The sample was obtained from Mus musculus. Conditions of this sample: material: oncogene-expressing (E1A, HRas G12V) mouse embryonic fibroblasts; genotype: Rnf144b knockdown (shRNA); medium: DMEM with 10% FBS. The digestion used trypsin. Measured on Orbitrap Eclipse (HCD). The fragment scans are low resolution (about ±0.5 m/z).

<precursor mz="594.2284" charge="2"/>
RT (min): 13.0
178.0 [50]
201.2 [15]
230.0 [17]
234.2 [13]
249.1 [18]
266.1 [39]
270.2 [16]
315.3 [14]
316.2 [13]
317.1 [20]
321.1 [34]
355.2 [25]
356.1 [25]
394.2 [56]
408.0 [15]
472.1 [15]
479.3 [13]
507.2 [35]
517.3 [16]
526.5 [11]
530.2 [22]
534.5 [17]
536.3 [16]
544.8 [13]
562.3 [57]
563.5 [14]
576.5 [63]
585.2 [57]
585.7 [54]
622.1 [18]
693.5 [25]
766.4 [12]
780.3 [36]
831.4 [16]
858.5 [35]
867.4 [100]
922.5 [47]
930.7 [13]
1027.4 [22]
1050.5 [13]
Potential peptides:
1) C(+57.02)C(+57.02)SSADIC(+57.02)SK [99%]
Mods: carbamidomethylation on C1, carbamidomethylation on C2 and carbamidomethylation on C8
Explained intensity: 35%
Bond coverage: 7 of 9
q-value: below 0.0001
Protein match: DNA primase small subunit (Prim1, P20664)
Position in protein: 121-130
Organism: Mus musculus
Observed mass: 1186.442 Da
Order taken from the database: S4-A5, S9-K10
Labelled peaks: 234.2 y2 | 321.1 b2 | 394.2 y3 | 408.0 b3 | 507.2 y4 | 585.2 precursor-18^2+ | 622.1 y5 | 780.3 y7 | 867.4 y8 | 1027.4 y9